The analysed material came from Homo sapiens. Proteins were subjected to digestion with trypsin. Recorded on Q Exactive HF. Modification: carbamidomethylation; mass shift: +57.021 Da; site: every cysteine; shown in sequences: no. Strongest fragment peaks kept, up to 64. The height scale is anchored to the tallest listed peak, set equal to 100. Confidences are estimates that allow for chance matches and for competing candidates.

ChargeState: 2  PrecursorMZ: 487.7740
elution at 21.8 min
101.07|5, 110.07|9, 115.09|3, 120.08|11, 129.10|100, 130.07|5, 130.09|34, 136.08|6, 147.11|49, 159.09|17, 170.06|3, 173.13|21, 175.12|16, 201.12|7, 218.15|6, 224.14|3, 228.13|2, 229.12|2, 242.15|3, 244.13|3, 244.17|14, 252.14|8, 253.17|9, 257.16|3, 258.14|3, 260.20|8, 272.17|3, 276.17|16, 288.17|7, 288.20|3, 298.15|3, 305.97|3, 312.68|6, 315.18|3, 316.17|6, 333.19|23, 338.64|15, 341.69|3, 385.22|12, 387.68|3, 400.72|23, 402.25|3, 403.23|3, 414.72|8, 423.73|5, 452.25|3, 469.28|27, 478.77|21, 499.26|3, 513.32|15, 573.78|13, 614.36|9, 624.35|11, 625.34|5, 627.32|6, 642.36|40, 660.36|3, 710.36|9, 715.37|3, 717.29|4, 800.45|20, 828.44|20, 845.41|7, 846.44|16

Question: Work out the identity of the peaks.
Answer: 147.11: y(1) +K | 333.19: y(2) +W | 385.22: b(3) +LRD | 513.32: b(4) +K | 257.16: b(4)^2 | 642.36: b(5) +E | 828.44: b(6) +W | 414.72: b(6)^2 | 129.10: y(1)-H2O | 130.09: y(1)-NH3 | 315.18: y(2)-H2O | 316.17: y(2)-NH3 | 253.17: b(2)-NH3 | 624.35: b(5)-H2O | 625.34: b(5)-NH3 | 312.68: b(5)-H2O^2 | 614.36: a(5) | 800.45: a(6) | 478.77: precursor-H2O^2 | 159.09: imm. W

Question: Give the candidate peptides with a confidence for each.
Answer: LRDKEWK
Confidence in the match: strong

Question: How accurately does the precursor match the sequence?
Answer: The theoretical m/z is 487.7745, which gives an error of -1.1 ppm.